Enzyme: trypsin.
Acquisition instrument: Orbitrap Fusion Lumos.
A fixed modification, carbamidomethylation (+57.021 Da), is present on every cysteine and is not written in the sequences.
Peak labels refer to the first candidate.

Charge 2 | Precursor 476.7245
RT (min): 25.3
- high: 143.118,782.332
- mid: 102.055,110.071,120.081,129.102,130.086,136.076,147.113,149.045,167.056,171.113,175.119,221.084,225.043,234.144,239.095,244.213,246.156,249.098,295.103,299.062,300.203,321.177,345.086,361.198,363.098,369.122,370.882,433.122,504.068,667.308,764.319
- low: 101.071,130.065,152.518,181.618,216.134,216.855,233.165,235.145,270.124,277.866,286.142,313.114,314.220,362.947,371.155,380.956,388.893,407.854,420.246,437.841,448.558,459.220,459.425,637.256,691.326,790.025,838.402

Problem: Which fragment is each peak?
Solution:
ion	m/z
y1-H2O	129.102
y1-NH3	130.086
a2	143.118
y1	147.113
b2	171.113
y2-H2O	216.134
y2	234.144
b3	286.142
y3	321.177
int(DSC-H2O)	345.086
int(DSC)	363.098
y4	420.246
y6	667.308
y7-H2O	764.319
y7	782.332

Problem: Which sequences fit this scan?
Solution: GIDSCVSSK - confident

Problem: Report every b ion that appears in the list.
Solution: b2 and b3.

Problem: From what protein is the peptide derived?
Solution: Ras guanine nucleotide exchange factor, putative (EHI_070760, C4M5T3), residues 494 to 502.

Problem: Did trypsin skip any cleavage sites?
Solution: Count: 0.